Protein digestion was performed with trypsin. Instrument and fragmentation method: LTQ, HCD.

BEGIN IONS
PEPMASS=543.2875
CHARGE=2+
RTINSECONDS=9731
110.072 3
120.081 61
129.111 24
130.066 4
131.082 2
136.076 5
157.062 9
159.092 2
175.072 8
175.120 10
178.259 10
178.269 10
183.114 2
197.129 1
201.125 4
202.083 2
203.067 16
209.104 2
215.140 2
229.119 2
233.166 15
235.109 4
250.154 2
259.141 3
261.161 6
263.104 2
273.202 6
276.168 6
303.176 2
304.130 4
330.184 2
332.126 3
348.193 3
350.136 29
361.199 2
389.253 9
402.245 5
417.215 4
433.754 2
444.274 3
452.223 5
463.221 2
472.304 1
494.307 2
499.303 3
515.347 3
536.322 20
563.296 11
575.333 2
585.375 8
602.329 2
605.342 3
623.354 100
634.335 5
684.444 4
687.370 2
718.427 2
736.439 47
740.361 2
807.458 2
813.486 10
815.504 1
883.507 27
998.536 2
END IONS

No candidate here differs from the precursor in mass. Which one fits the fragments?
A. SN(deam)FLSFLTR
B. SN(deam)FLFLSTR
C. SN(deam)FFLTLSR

A: SN(deam)FLSFLTR.

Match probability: 99%
Interpreted peaks:
mz,ion
623.354,y5
120.081,imm(F)
736.439,y6
350.136,b3
883.507,y7
536.322,y4
203.067,b2
233.166,internal FL-CO
175.120,y1
389.253,y3
175.072,a2
276.168,y2
261.161,internal FL
235.109,internal SF
201.125,internal LS
348.193,internal FLS
605.342,y5-H2O
332.126,b3-H2O
259.141,y2-NH3
998.536,y8
263.104,internal N(deam)F
718.427,y6-H2O
215.140,internal LT
303.176,y5-H2O²⁺
463.221,b4
330.184,internal FLS-H2O
183.114,internal LS-H2O
197.129,internal LT-H2O